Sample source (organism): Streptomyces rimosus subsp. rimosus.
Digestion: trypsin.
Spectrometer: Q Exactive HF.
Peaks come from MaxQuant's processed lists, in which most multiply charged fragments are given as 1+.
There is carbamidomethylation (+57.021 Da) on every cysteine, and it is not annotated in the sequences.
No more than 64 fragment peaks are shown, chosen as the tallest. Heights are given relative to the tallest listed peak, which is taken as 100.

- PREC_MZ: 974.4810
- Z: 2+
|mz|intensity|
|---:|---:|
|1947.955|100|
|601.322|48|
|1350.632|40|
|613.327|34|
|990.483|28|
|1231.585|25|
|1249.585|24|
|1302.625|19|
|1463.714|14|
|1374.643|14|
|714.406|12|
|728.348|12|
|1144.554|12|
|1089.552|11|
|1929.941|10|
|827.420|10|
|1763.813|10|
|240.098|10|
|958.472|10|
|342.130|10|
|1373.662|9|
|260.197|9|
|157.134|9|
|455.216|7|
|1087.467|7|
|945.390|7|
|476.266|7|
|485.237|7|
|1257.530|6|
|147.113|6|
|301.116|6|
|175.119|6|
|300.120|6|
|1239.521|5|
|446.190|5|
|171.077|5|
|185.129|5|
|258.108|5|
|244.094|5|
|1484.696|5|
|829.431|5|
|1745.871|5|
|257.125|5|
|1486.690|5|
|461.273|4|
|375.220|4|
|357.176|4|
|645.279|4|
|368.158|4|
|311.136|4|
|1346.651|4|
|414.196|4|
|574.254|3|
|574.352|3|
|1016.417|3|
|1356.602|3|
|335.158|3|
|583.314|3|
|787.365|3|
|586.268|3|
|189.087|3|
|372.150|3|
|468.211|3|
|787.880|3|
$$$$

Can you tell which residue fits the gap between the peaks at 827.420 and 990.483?
Measured gap 163.063 versus residue mass 163.063: a match to tyrosine (Y).

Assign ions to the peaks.
a2 at 157.134 | y1 at 175.119 | b2 at 185.129 | int. GDQ at 301.116 | b4 at 357.176 | int. IGDQ at 414.196 | b5-NH3 at 468.211 | y4 at 476.266 | b5 at 485.237 | y5 at 613.327 | y6 at 728.348 | y13-NH3++ at 787.880 | y7 at 827.420 | b9 at 958.472 | y8 at 990.483 | y9 at 1089.552 | y10-H2O at 1231.585 | y10 at 1249.585 | y11 at 1350.632 | y12 at 1463.714 | y15 at 1763.813 | precursor at 1947.955

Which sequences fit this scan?
- AIGDQLTCVYVDHGLMR	90%

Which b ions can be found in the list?
b2, b4, b5 and b9.

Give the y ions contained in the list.
y1, y4, y5, y6, y7, y8, y9, y10, y11, y12 and y15.